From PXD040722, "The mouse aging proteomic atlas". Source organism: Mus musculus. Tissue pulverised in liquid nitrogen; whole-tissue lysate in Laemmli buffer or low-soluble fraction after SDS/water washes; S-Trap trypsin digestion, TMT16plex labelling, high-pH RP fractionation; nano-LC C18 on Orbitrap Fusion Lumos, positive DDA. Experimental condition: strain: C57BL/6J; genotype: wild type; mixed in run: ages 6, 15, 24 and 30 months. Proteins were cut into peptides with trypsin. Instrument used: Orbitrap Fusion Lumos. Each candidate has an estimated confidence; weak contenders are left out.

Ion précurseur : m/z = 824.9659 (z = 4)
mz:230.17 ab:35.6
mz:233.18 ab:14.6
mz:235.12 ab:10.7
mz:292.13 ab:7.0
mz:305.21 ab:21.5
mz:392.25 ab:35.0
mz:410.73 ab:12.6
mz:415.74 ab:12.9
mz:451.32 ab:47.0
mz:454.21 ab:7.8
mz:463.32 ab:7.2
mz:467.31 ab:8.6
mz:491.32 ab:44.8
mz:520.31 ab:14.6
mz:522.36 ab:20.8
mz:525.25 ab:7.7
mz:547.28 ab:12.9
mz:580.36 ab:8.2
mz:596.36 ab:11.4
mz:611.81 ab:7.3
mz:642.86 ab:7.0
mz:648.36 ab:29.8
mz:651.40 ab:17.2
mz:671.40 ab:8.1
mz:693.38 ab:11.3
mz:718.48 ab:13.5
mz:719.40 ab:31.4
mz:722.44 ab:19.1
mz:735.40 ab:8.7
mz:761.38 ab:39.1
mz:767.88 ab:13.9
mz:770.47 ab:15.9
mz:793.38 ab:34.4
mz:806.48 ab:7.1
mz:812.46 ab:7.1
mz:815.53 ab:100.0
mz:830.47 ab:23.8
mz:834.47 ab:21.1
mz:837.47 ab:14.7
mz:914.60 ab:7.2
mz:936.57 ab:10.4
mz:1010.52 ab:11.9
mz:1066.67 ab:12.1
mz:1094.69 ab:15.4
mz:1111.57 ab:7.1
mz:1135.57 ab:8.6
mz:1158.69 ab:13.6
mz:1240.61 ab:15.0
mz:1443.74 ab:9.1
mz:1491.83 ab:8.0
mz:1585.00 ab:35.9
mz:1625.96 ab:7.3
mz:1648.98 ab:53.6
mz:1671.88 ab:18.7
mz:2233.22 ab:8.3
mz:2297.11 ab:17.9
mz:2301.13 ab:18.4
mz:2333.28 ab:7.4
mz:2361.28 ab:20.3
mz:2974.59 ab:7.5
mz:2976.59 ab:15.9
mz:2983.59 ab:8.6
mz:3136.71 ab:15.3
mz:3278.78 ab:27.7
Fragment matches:
m/z 451.32: y(1)+
m/z 522.36: y(2)+
m/z 651.40: y(3)+
m/z 722.44: y(4)+
m/z 936.57: y(6)+
m/z 1625.96: y(9)+
m/z 392.25: b(1)+
m/z 1066.67: b(4)+
m/z 1671.88: b(9)+
m/z 2233.22: b(11)+
m/z 2361.28: b(12)+
m/z 719.40: b(7)-H2O++
m/z 2333.28: a(12)+
m/z 806.48: internal K[TMTpro]IEM
m/z 305.21: tag ion
Assignment: [TMTpro]-SK[TMTpro]IEMEETDK[TMTpro]EQLTAEAK[TMTpro]
Posterior probability: 99%
Modifications: a TMTpro tag on the N-terminus, a TMTpro tag on K2, a TMTpro tag on K10 and a TMTpro tag on K18
Chemical formula: C118[13C]28H246N26[15N]8O47S
Theoretical neutral mass: 3295.8327 Da
Precursor mass error: +0.5 ppm
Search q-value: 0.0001
Taxon: Mus musculus
Precursor neutral mass: 3295.834 Da
Order not fixed by the main ion series: K2-E4, M5-D9, K10-E11, L13-T14